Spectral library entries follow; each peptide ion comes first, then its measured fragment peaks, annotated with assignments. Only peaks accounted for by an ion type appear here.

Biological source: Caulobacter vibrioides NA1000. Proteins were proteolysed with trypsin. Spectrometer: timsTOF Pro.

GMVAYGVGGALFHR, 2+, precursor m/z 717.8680
189.072 (51) = b2
288.137 (245) = b3
292.126 (68) = int AYG
312.177 (125) = y2
359.174 (321) = b4
459.250 (104) = y3
538.782 (44) = y10^2
572.332 (225) = y4
574.308 (176) = y11^2
579.250 (71) = b6
700.386 (170) = y6
757.409 (999) = y7
856.471 (276) = y8
913.497 (961) = y9
1076.556 (453) = y10
1130.560 (50) = y11-17
1147.595 (213) = y11
Estimated confidence: high

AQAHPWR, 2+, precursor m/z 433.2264
284.140 (25) = int PW
361.200 (65) = y2
380.203 (105) = a4
408.200 (48) = b4
441.225 (242) = y3-17
458.252 (999) = y3
578.279 (37) = y4-17
595.306 (282) = y4
666.343 (469) = y5
777.381 (210) = y6-17
794.402 (31) = y6
Estimated confidence: high

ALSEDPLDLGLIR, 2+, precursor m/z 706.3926
254.147 (42) = b3-18
288.200 (52) = y2
332.110 (249) = int SED
383.191 (39) = b4-18
401.199 (60) = b4
401.284 (78) = y3
439.252 (80) = int PLDL
448.779 (118) = y8^2
458.308 (86) = y4
506.299 (126) = y9^2
516.227 (123) = b5
571.393 (178) = y5
614.332 (43) = y11^2
686.420 (241) = y6
697.889 (38) = precursor-17^2
896.556 (999) = y8
1011.576 (213) = y9
1012.587 (225) = y9 iso1
1140.626 (94) = y10
1227.653 (223) = y11
Estimated confidence: high

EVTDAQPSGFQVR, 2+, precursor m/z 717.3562
229.120 (27) = b2
402.243 (28) = y3
427.184 (120) = b4-18
445.190 (81) = b4
498.223 (86) = b5-18
626.276 (105) = b6-18
644.288 (142) = b6
790.422 (999) = y7
901.463 (53) = y8-17
918.482 (90) = y8
989.514 (101) = y9
1104.548 (31) = y10
1205.587 (47) = y11
1433.706 (258) = precursor
Estimated confidence: high

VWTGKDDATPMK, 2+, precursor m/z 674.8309
286.155 (60) = b2
375.204 (194) = y3
529.280 (21) = y5-18
532.256 (103) = y10^2
547.286 (23) = y5
625.295 (38) = y11^2
662.323 (73) = y6
777.345 (55) = y7
905.429 (21) = y8
956.446 (24) = b9-18
962.464 (53) = y9
1063.504 (241) = y10
1202.565 (24) = b11
1348.654 (999) = precursor
Estimated confidence: high